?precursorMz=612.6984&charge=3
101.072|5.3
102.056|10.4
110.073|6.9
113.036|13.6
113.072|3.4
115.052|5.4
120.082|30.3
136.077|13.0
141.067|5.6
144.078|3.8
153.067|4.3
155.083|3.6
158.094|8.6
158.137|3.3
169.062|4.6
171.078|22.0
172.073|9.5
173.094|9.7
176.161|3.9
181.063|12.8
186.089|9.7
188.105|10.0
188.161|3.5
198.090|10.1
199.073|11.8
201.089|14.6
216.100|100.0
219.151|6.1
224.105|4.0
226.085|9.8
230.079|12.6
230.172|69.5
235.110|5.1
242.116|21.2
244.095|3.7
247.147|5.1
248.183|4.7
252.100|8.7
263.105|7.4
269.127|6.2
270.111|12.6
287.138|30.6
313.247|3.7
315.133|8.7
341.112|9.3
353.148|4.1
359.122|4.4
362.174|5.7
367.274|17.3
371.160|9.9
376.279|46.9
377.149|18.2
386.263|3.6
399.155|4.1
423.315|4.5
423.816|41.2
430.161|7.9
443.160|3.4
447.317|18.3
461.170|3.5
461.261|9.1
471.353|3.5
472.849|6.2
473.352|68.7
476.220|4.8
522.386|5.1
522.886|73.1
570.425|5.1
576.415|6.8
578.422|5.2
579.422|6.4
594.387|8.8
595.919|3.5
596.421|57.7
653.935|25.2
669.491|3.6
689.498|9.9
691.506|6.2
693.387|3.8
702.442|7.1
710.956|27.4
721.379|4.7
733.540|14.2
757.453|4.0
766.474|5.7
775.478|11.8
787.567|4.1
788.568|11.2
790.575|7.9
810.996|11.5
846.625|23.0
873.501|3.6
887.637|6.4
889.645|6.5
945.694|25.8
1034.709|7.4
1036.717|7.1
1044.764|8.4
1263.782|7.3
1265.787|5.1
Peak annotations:
- Imm-E, 102.056
- Imm-F, 120.082
- NA-CO internal, 158.094
- AE-CO internal, 173.094
- NA internal, 186.089
- a2, 188.105
- b2-H2O, 198.090
- b2-NH3, 199.073
- AE internal, 201.089
- b2, 216.100
- FV-CO internal, 219.151
- EN-H2O internal, 226.085
- ND internal, 230.079
- cleaved tag, 230.172
- DF-CO internal, 235.110
- EN internal, 244.095
- FV internal, 247.147
- DF internal, 263.105
- b3-H2O, 269.127
- b3-NH3, 270.111
- b3, 287.138
- NAE internal, 315.133
- END-H2O internal, 341.112
- END internal, 359.122
- DFV internal, 362.174
- y2²⁺, 367.274
- y1, 376.279
- NDF internal, 377.149
- b4-NH3, 399.155
- y3²⁺, 423.816
- AEND internal, 430.161
- LK[TMT6plex] internal, 471.353
- y4²⁺, 473.352
- NDFV internal, 476.220
- y5²⁺, 522.886
- VLK[TMT6plex] internal, 570.425
- y6²⁺, 596.421
- y7²⁺, 653.935
- VVLK[TMT6plex] internal, 669.491
- y8-NH3²⁺, 702.442
- y8²⁺, 710.956
- y2, 733.540
- y9-H2O²⁺, 766.474
- y9²⁺, 775.478
- y10²⁺, 810.996
- y3, 846.625
- y4, 945.694
- y5, 1044.764
Peptide: TNAENDFVVLK[TMT6plex]K[TMT6plex] [firm]
Modifications: a TMT 6/10/11-plex tag on K11 and a TMT 6/10/11-plex tag on K12
Mass error: +9.5 ppm
Matched intensity: 72%
Cleavages seen: 10 of 11
Protein: Keratin, type II cytoskeletal 1b (Krt77, Q6IFZ6)
Neutral mass: 1835.073 Da
Stretches of unproven order: T1-N2

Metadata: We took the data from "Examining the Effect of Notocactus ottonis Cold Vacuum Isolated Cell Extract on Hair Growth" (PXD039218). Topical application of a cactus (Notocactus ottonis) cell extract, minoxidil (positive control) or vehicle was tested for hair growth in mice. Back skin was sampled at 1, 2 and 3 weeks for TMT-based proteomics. Sample details: organism: Mus musculus; material: skin; treatment: vehicle (propylene glycol, ethanol, water); time: 1 week; fraction: 4. Digestion of the proteins employed trypsin. Mass spectrometer: Q Exactive. Fragmentation method: HCD.